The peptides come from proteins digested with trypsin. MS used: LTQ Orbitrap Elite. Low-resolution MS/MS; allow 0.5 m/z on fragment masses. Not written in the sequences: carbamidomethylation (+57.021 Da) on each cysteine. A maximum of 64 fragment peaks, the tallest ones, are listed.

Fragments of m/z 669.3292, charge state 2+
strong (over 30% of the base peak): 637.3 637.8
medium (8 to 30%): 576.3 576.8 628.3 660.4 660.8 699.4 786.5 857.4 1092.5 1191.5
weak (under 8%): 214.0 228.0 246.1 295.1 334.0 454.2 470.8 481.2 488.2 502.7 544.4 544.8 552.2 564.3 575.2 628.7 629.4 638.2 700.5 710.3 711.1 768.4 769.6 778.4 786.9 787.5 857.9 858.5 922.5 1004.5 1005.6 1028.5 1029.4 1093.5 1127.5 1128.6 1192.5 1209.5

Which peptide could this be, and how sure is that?
GEFM[+15.9949]ASAPREVK
Reliability: 99%
Lower-ranked matches: none in contention

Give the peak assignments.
{"y2": 246.1, "b3": 334.0, "b4": 481.2, "y9²⁺": 502.7, "b5": 552.2, "y10²⁺": 576.3, "y5": 628.3, "precursor-H2O²⁺": 660.4, "y6": 699.4, "y6 M+1": 700.5, "b7": 710.3, "b7 M+1": 711.1, "y7": 786.5, "y8": 857.4, "y9": 1004.5, "y9 M+1": 1005.6, "b10": 1092.5, "b10 M+1": 1093.5, "b11": 1191.5, "b11 M+1": 1192.5}

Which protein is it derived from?
Thiosulfate oxidation carrier protein SoxY (BAE27_09545, A0A1E7YLI7), residues 151 to 162 (not unique: other genes encoding it, 2).

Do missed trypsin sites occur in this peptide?
1 found, after R9.

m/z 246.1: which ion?
Peak at m/z 246.1, assigned y2: the last 2 residues (VK), charge 1+.